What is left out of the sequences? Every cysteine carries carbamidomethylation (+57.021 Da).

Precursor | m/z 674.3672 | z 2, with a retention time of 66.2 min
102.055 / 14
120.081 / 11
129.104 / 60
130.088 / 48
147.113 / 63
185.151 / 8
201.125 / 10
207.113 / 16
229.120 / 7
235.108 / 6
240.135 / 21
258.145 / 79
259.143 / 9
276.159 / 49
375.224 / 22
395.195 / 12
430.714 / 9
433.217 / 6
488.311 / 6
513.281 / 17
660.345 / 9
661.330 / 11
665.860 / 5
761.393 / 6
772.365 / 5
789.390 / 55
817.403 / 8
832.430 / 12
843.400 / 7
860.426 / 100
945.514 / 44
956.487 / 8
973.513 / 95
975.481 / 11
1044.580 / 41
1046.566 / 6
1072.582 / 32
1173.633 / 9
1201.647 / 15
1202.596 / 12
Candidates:
1) RLNEFEALVEK (confidence 0.99)
Elemental formula: C60H98N16O19 | Monoisotopic mass: 1346.7194 Da | Error: +0.3 ppm | Bonds covered: 7 of 10 | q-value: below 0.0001 | Protein's organism: Streptococcus pneumoniae | Precursor neutral mass: 1346.720 Da | Order taken from the database: R1-E4
Matched peaks: {"E immonium": 102.055, "F immonium": 120.081, "y1-H2O": 129.104, "y1-NH3": 130.088, "y1": 147.113, "VE-CO internal": 201.125, "VE internal": 229.120, "y2-H2O": 258.145, "y2": 276.159, "y3": 375.224, "b6++": 395.195, "b7++": 430.714, "y4": 488.311, "b4": 513.281, "b5": 660.345, "precursor-NH3++": 665.860, "a6": 761.393, "b6-NH3": 772.365, "b6": 789.390, "a7": 832.430, "b7-NH3": 843.400, "b7": 860.426, "a8": 945.514, "b8-NH3": 956.487, "b8": 973.513, "a9": 1044.580, "b9": 1072.582, "y10-H2O": 1173.633}

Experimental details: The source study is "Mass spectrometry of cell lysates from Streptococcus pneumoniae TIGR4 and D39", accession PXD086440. Organisms in this study: Streptococcus pneumoniae TIGR4 and Streptococcus pneumoniae D39. Recorded for this sample: strain: TIGR4; genotype: wild type; material: cell lysate; extract: size-exclusion fractions 4-5, >10 kDa, SDS-PAGE band. Proteolytic enzyme: trypsin. Analysis was carried out on Q Exactive HF.